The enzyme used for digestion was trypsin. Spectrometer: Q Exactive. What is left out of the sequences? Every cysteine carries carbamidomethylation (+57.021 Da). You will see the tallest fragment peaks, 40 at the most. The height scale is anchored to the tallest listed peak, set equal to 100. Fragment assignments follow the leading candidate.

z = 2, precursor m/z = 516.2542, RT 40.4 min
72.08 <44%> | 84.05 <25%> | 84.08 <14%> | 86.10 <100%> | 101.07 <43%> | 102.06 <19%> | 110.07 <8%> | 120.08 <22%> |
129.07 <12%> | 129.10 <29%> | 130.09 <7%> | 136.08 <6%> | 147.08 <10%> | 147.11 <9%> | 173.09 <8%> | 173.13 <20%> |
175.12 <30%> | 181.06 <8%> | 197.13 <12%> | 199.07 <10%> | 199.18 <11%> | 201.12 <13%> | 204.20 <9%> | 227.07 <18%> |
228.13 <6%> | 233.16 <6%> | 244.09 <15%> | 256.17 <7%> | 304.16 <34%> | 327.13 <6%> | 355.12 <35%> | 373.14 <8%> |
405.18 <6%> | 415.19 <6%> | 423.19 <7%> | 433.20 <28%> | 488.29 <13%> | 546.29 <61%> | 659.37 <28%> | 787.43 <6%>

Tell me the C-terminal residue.
R, arginine.

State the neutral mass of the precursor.
It comes to 1030.494 Da, via (m/z − 1.00728) × 2.

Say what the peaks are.
mz,ion
175.12,y(1)
304.16,y(2)
433.20,y(3)
546.29,y(4)
659.37,y(5)
787.43,y(6)
373.14,b(3)
415.19,y(3)-H2O
227.07,b(2)-H2O
355.12,b(3)-H2O
102.06,a(1)
244.09,internal DQ
84.05,Imm-E-H2O
86.10,Imm-L/I
101.07,Imm-Q

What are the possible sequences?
{"EDQILEER": 0.99}